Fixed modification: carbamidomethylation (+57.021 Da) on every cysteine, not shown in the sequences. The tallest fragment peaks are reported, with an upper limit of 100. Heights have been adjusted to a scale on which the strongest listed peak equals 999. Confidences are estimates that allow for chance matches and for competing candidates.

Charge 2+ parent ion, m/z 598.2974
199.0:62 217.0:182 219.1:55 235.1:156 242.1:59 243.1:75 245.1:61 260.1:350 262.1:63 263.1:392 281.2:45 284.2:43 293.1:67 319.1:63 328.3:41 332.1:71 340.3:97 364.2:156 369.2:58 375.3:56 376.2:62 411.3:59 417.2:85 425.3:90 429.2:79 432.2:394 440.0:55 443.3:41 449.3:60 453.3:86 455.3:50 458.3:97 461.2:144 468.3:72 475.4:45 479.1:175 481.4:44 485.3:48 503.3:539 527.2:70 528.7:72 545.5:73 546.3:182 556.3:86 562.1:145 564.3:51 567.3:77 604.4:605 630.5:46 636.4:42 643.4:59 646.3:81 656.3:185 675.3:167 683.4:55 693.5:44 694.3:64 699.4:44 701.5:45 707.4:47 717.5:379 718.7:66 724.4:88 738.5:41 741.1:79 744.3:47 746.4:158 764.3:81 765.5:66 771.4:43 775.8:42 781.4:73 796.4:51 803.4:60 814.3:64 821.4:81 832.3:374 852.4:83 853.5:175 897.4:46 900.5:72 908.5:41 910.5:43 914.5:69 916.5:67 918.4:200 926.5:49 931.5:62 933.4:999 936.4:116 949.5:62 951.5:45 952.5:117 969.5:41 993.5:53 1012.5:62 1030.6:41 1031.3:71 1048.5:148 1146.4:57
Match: FDTDLTAGDLK
Confidence in the match: 0.99
Molecular formula: C52H82N12O20
Mass error: +2.9 ppm
Intensity explained: 55%
Measured neutral mass: 1194.580 Da
Residues whose order the peaks leave open: L10-K11
Ion assignments:
* 933.4 = y9
* 604.4 = y6
* 503.3 = y5
* 432.2 = y4
* 263.1 = b2
* 717.5 = y7
* 832.3 = y8
* 260.1 = y2
* 918.4 = b9-H2O
* 479.1 = b4
* 675.3 = b6-H2O
* 235.1 = a2
* 364.2 = b3
* 1048.5 = y10
* 461.2 = b4-H2O
* 936.4 = b9
* 458.3 = y9-H2O^2
* 417.2 = y8^2
* 821.4 = b8
* 764.3 = b7
* 916.5 = y9-NH3
* 245.1 = b2-H2O
* 803.4 = b8-H2O
* 242.1 = y2-H2O
* 375.3 = y3
* 485.3 = y5-H2O
* 699.4 = y7-H2O
* 1030.6 = y10-H2O

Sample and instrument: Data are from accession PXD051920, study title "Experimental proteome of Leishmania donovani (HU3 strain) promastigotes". Organism: Leishmania donovani. Sample conditions: strain: HU3; material: promastigote cells; time: mid-logarithmic growth phase; medium: RPMI with 10% fetal bovine serum and hemin. Proteins were digested with trypsin. The data come from LTQ Orbitrap Velos. The fragment scans are low resolution (about ±0.5 m/z).